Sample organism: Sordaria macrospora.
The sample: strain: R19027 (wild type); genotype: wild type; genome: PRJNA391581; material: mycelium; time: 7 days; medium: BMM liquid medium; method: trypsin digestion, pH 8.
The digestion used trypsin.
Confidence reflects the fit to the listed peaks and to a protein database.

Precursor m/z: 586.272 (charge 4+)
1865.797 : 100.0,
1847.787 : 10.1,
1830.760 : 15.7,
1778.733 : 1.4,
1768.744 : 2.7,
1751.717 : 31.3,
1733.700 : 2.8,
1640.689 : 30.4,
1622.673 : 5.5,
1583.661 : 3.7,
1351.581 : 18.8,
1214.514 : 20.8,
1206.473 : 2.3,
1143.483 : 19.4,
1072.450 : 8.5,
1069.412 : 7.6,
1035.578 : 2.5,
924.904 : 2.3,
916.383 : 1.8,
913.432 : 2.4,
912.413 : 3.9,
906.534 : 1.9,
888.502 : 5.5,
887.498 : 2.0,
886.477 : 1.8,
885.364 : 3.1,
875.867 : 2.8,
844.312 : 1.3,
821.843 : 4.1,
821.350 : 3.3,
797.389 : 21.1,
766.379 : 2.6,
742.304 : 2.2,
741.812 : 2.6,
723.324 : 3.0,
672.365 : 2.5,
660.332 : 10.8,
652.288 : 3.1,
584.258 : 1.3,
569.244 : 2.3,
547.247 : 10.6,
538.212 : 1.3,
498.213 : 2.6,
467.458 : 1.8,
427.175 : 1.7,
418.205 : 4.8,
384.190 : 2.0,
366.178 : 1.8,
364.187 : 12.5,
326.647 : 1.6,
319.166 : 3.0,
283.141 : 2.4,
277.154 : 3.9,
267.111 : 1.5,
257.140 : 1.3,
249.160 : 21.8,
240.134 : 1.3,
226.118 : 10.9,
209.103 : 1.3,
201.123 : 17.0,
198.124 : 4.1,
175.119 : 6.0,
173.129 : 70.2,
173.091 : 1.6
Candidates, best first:
  SIYLPQGTMHAAC[Carbamidomethyl]DHLENER (confidence 99%)
PTMs: carbamidomethylation on C13
Chemical formula: C98H152N30O33S2
Calculated mass: 2341.0579 Da
Marked peaks: y16 (1865.797) | a2 (173.129) | y15-NH3 (1751.717) | y14 (1640.689) | internal IY-CO (249.160) | y6 (797.389) | y10 (1214.514) | y9 (1143.483) | y11 (1351.581) | b2 (201.123) | b3 (364.187) | internal PQ (226.118) | y5 (660.332) | y4 (547.247) | y16-H2O (1847.787) | y8 (1072.450) | y1 (175.119) | y14-H2O (1622.673) | y3 (418.205) | internal PQ-CO (198.124) | internal IY (277.154) | y7 (912.413) | y13 (1583.661) | internal PQGTMH (652.288) | b19^3 (723.324) | y15-H2O^2 (875.867) | y15 (1768.744) | y12^2 (741.812) | internal PQG (283.141) | internal PQGT (384.190) | internal DHL (366.178) | internal GTMH (427.175) | internal HA (209.103)